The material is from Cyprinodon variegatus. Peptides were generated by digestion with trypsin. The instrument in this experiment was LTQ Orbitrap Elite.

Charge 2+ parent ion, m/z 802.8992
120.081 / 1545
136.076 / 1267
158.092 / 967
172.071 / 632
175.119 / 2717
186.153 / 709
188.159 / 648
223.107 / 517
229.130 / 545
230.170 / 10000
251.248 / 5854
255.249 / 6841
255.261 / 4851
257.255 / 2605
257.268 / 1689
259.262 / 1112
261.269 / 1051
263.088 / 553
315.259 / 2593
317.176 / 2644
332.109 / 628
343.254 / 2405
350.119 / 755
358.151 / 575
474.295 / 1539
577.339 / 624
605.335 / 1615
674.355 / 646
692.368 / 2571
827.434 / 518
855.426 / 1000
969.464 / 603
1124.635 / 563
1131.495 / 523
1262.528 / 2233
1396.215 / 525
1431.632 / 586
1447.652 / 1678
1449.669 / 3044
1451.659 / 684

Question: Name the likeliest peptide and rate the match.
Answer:
* (tmt)-IMMSYWGNFAR (confidence 0.99)

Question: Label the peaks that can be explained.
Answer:
- 120.081: F immonium
- 136.076: Y immonium
- 158.092: y1-17
- 175.119: y1
- 229.130: y2-17
- 230.170: intact tag
- 315.259: a1
- 332.109: internal MMS-18
- 343.254: b1
- 350.119: internal MMS
- 358.151: internal WGN
- 474.295: b2
- 577.339: a3
- 605.335: b3
- 674.355: b4-18
- 692.368: b4
- 827.434: a5
- 855.426: b5
- 1131.495: y9

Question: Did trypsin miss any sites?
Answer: Missed cleavages: none.

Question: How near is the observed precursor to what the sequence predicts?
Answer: The expected m/z is 802.8994, making the error -0.2 ppm.

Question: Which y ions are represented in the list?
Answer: y1 and y9.

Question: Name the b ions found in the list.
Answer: b1, b2, b3, b4 and b5.